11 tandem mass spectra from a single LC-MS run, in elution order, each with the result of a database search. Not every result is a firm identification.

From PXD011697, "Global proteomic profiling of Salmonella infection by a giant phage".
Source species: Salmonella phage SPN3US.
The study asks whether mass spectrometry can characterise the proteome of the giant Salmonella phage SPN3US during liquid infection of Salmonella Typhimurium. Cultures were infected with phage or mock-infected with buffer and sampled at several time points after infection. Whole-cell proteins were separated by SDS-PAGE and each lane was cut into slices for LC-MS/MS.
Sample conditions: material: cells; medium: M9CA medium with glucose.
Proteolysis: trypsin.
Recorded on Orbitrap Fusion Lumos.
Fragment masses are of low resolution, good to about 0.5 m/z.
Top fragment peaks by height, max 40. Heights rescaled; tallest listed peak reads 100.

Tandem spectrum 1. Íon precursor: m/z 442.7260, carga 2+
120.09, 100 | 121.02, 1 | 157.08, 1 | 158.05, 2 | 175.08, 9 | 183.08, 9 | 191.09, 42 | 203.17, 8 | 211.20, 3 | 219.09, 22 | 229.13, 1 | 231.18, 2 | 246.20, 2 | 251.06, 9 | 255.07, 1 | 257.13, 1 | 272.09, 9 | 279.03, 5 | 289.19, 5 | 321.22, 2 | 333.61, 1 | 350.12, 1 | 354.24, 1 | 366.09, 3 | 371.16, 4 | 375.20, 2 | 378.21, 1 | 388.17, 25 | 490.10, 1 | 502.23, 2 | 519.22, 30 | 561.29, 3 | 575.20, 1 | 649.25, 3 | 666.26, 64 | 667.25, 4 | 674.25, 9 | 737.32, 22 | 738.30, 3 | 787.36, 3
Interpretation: FAFMVNR
Estimated probability: 0.99
Mods: none | Source protein: Uncharacterized protein (SPN3US_0103, G5DEJ6) | Protein positions: 191-197
Fragment annotation: 175.08 is y_1, 289.19 is y_2, 388.17 is y_3, 519.22 is y_4, 666.26 is y_5, 737.32 is y_6, 219.09 is b_2, 366.09 is b_3, 272.09 is y_2-NH3, 371.16 is y_3-NH3, 649.25 is y_5-NH3, 191.09 is a_2, 667.25 is y_5 M+1, 738.30 is y_6 M+1

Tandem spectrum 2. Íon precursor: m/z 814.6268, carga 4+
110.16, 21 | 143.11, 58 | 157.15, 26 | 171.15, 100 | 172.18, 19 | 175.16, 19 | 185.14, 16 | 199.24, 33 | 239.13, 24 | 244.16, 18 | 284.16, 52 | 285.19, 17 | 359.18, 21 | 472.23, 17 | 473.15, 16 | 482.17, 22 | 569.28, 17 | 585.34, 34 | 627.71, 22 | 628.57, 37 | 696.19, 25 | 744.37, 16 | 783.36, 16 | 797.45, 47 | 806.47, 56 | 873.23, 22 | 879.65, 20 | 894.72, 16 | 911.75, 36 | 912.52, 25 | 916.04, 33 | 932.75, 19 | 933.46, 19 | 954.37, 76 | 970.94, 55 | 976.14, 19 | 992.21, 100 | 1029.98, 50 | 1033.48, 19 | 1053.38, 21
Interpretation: VAILDENIAHDDKPGLYHHEEYVDM[+15.9949]C[+57.0215]R
Estimated probability: 0.90
Mods: oxidation on M25 and carbamidomethylation on C26
Fragment annotation: 175.16 is y_1, 482.17 is y_3, 696.19 is y_5, 627.71 is y_9++, 911.75 is y_14++, 171.15 is b_2, 284.16 is b_3, 199.24 is b_4++, 933.46 is b_17++, 157.15 is y_1-H2O, 143.11 is a_2, 110.16 is imm. H

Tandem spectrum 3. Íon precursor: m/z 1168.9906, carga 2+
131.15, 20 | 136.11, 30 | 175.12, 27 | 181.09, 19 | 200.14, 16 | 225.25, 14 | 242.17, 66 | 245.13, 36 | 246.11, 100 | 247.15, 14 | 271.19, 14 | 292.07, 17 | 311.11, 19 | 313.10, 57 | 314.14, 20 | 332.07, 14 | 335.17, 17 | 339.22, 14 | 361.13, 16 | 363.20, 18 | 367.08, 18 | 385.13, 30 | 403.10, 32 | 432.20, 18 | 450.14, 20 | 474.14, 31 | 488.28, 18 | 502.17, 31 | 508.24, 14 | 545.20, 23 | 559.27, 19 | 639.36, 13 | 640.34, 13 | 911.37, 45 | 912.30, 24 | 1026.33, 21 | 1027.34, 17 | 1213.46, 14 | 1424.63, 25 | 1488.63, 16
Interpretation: LQAAGYADYGDADDGSQMFDAR
Estimated probability: 0.90
Mods: none | Source protein: thymidylate synthase (SPN3US_0229, G5DEX2) | Protein positions: 111-132
Fragment annotation: 175.12 is y_1, 246.11 is y_2, 361.13 is y_3, 508.24 is y_4, 639.36 is y_5, 911.37 is y_8, 1026.33 is y_9, 242.17 is b_2, 313.10 is b_3, 367.08 is b_4-NH3, 136.11 is imm. Y, 912.30 is y_8 M+1, 1027.34 is y_9 M+1

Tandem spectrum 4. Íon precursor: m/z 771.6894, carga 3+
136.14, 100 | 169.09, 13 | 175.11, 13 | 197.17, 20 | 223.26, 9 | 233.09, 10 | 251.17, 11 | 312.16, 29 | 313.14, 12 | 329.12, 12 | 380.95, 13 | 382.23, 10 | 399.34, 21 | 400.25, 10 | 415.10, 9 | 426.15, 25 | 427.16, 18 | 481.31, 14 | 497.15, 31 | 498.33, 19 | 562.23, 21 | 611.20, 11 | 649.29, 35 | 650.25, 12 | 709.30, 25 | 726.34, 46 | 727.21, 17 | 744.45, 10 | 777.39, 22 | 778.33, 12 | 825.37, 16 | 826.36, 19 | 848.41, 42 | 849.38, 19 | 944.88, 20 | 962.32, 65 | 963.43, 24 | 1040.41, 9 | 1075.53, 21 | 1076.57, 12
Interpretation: NDVYRVDVMDVSASAGNGNSSR
Estimated probability: 0.90
Mods: none
Fragment annotation: 175.11 is y_1, 611.20 is y_13++, 726.34 is y_15++, 329.12 is b_3, 481.31 is b_8++, 312.16 is b_3-NH3, 1075.53 is b_9-NH3, 136.14 is imm. Y, 1076.57 is b_9-NH3 M+1

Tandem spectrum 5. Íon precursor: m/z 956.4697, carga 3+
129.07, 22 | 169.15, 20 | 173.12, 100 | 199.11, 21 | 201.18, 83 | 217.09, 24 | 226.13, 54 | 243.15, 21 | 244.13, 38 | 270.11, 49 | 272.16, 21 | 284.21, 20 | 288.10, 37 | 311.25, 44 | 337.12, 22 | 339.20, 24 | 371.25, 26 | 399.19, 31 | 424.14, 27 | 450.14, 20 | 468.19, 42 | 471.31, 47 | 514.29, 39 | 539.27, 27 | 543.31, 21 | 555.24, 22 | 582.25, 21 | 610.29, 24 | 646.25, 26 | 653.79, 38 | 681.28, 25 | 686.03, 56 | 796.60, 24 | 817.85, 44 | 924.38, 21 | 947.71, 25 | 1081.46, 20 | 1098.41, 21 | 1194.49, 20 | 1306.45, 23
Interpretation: SLSEPGALEAAAETGLPVSLM[+15.9949]HM[+15.9949]QGNPK
Estimated probability: 0.60
Other candidates: other [0.40]
Fragment annotation: 244.13 is y_2, 543.31 is y_5, 272.16 is y_5++, 686.03 is y_12++, 817.85 is y_24+++, 201.18 is b_2, 288.10 is b_3, 514.29 is b_5, 947.71 is b_20++, 129.07 is y_1-H2O, 226.13 is y_2-H2O, 270.11 is b_3-H2O, 399.19 is b_4-H2O, 173.12 is a_2

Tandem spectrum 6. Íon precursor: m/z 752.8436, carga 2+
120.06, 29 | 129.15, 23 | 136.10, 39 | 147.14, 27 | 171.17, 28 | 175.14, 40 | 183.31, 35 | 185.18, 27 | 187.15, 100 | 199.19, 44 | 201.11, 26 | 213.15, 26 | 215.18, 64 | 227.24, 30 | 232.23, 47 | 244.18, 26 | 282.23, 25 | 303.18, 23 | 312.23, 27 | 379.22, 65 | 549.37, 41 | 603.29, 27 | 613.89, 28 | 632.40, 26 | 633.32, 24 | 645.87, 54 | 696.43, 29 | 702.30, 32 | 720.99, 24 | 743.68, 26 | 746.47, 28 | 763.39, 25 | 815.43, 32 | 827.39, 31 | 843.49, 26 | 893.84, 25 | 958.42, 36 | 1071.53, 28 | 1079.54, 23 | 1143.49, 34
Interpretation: TLM[+15.9949]GQMMM[+15.9949]GIFGR
Estimated probability: 0.90
Other candidates: TLM[+15.9949]GQMM[+15.9949]MGIFGR [0.05]
The fragments leave the site open.
Mods: oxidation on M3 and oxidation on M8 | Source protein: Uncharacterized protein (SPN3US_0022, G5DEB5) | Protein positions: 182-194
Fragment annotation, assuming the first: 175.14 is y_1, 232.23 is y_2, 379.22 is y_3, 549.37 is y_5, 696.43 is y_6, 827.39 is y_7, 958.42 is y_8, 1143.49 is y_10, 645.87 is y_11++, 702.30 is y_12++, 215.18 is b_2, 187.15 is a_2, 743.68 is precursor-H2O++, 120.06 is imm. F

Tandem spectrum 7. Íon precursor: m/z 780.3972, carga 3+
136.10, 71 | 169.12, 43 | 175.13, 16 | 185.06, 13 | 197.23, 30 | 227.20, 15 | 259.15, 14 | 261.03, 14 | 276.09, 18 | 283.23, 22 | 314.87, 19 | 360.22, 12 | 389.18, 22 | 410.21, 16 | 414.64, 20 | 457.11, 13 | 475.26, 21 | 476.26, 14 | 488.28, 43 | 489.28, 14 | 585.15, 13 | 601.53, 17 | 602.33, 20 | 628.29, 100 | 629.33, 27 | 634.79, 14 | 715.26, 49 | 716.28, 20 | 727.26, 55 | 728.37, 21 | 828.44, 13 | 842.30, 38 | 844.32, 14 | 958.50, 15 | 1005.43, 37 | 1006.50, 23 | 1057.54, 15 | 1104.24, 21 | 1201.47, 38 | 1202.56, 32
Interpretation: M[+15.9949]QLVNLLM[+15.9949]YPVYDVPEQVR
Estimated probability: 0.99
Mods: oxidation on M1 and oxidation on M8 | Source protein: Uncharacterized protein (SPN3US_0031, G5DEC4) | Protein positions: 1-19
Fragment annotation: 175.13 is y_1, 628.29 is y_5, 314.87 is y_5++, 727.26 is y_6, 842.30 is y_7, 1005.43 is y_8, 1201.47 is y_10, 601.53 is y_10++, 276.09 is b_2, 389.18 is b_3, 488.28 is b_4, 602.33 is b_5, 715.26 is b_6, 828.44 is b_7, 414.64 is b_7++, 259.15 is b_2-NH3, 585.15 is b_5-NH3, 958.50 is b_8-NH3, 136.10 is imm. Y, 489.28 is b_4 M+1, 629.33 is y_5 M+1, 716.28 is b_6 M+1, 728.37 is y_6 M+1, 1006.50 is y_8 M+1, 1202.56 is y_10 M+1

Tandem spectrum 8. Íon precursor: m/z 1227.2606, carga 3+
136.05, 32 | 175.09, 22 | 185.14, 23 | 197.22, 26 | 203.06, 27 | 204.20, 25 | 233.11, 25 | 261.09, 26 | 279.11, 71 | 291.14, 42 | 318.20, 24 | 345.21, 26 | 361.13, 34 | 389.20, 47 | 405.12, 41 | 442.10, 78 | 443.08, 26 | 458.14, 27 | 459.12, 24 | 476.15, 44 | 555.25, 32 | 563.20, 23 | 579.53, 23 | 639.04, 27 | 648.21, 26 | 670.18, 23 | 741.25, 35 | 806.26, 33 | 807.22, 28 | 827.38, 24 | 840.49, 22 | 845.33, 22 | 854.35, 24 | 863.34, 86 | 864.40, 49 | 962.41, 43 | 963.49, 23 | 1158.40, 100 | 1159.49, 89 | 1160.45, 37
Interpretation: MM[+15.9949]YIDALVDKETGTLVSPYGASYPVVGGTGWNSGK
Estimated probability: 0.50
Other candidates: M[+15.9949]MYIDALVDKETGTLVSPYGASYPVVGGTGWNSGK [0.40]
The fragments leave the site open.
Fragment annotation, assuming the first: 291.14 is y_3, 405.12 is y_4, 203.06 is y_4++, 648.21 is y_6, 806.26 is y_8, 863.34 is y_9, 962.41 is y_10, 1158.40 is y_12, 279.11 is b_2, 442.10 is b_3, 555.25 is b_4, 670.18 is b_5, 741.25 is b_6, 854.35 is b_7, 845.33 is y_9-H2O, 261.09 is b_2-H2O, 840.49 is b_15-H2O++, 136.05 is imm. Y, 443.08 is b_3 M+1, 864.40 is y_9 M+1, 963.49 is y_10 M+1, 1159.49 is y_12 M+1

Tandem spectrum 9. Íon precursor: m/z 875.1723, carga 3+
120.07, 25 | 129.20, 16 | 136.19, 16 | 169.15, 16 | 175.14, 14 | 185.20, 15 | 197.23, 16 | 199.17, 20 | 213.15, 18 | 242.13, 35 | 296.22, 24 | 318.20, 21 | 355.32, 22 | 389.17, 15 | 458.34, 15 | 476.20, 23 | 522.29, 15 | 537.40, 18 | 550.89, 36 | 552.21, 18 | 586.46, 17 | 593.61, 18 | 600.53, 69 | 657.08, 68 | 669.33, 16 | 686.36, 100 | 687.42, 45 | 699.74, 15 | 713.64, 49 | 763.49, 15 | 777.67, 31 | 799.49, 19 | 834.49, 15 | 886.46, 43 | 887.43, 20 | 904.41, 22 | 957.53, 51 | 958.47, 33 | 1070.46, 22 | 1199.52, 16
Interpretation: [-17.0265]-QKLPAHM[+15.9949]VPVVLLQLASLPLSANGK
Estimated probability: 0.99
Mods: cyclisation to pyroglutamate on the N-terminus and oxidation on M7
Fragment annotation: 318.20 is y_3, 389.17 is y_4, 476.20 is y_5, 686.36 is y_7, 799.49 is y_8, 886.46 is y_9, 957.53 is y_10, 1070.46 is y_11, 904.41 is b_8, 550.89 is b_10++, 1199.52 is b_11, 600.53 is b_11++, 657.08 is b_12++, 713.64 is b_13++, 777.67 is b_14++, 834.49 is b_15++, 669.33 is y_7-NH3, 687.42 is y_7 M+1, 958.47 is y_10 M+1

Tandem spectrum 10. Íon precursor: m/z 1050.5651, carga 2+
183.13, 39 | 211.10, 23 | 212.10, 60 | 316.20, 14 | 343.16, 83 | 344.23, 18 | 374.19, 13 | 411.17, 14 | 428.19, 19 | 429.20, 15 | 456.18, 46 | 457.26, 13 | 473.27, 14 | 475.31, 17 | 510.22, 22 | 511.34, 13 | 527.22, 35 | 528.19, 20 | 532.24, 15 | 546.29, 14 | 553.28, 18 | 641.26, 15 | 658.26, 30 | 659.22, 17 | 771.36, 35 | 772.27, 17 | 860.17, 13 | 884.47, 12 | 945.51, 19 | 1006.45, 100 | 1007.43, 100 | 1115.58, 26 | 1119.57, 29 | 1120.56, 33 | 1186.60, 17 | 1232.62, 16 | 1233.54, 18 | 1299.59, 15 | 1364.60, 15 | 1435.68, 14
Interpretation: PIPNMLAMLLPSFEATNLK
Estimated probability: 0.90
Mods: none | Source protein: Putative virion structural protein 5 (SPN3US_0051, G5DEE4) | Protein positions: 2-20
Fragment annotation: 374.19 is y_3, 475.31 is y_4, 546.29 is y_5, 1006.45 is y_9, 1119.57 is y_10, 1232.62 is y_11, 945.51 is y_17++, 211.10 is b_2, 553.28 is b_5, 183.13 is a_2

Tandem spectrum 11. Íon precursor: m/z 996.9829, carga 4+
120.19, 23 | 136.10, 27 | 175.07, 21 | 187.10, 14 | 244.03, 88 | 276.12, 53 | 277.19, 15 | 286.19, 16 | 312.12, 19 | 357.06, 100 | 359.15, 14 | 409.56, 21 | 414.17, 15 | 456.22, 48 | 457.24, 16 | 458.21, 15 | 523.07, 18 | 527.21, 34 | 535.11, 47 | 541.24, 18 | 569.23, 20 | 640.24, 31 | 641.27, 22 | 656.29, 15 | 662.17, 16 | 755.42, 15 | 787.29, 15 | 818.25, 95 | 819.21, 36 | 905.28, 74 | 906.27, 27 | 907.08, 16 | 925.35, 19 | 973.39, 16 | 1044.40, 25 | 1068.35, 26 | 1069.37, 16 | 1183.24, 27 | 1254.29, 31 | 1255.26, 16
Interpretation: DQLVALFNAANSGLSSPLTAADVTFGAVADYSPADSGDTR
Estimated probability: 0.90
Mods: none | Source protein: Uncharacterized protein (SPN3US_0160, G5DEQ3) | Protein positions: 8-47
Fragment annotation: 175.07 is y_1, 276.12 is y_2, 535.11 is y_5, 818.25 is y_8, 409.56 is y_8++, 905.28 is y_9, 1068.35 is y_10, 1183.24 is y_11, 1254.29 is y_12, 244.03 is b_2, 357.06 is b_3, 456.22 is b_4, 527.21 is b_5, 640.24 is b_6, 787.29 is b_7, 136.10 is imm. Y, 457.24 is b_4 M+1, 819.21 is y_8 M+1, 906.27 is y_9 M+1, 1069.37 is y_10 M+1, 1255.26 is y_12 M+1